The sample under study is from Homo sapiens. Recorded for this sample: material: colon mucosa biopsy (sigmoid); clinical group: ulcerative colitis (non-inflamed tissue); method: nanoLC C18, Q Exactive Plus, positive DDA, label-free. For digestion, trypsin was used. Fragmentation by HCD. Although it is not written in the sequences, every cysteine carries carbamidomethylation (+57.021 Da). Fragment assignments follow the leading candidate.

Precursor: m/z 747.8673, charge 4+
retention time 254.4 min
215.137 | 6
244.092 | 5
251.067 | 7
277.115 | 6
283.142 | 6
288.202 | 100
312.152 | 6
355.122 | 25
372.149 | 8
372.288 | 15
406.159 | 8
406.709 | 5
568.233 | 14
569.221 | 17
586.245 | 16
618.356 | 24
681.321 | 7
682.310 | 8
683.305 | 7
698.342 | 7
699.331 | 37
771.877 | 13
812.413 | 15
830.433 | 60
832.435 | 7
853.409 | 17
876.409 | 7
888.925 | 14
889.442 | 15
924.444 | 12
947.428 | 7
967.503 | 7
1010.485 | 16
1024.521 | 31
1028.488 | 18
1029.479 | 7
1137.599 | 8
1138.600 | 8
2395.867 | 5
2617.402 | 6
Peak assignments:
y2 +IR 288.202
y5 +SKD 618.356
y7 +PD 830.433
y8 +H 967.503
y9 +G 1024.521
y10 +I 1137.599
y12++ +EE 698.342
y13++ +F 771.877
y14++ +Y 853.409
y15++ +A 888.925
y16++ +A 924.444
b2 +QD 244.092
b3 +Q 372.149
b5 +VD 586.245
b6 +I 699.331
b7 +L 812.413
b9 +TD 1028.488
y7-H2O++ 406.709
b3-NH3 355.122
b5-H2O 568.233
b5-NH3 569.221
b6-H2O 681.321
b6-NH3 682.310
b9-H2O 1010.485
LT internal 215.137
FE internal 277.115
FEE internal 406.159
y10 M+1 1138.600
Likeliest peptide: QDQVDILTDLAAYFEEIGHPDSKDIR
Conf.: high, 99%
Modified residues: none
Elemental formula: C131H202N34O46
Theoretical neutral mass: 2987.4512 Da
Cleavages seen: 17 of 25
From protein: Spectrin alpha chain, erythrocytic 1 (SPTA1, P02549)
Species: Homo sapiens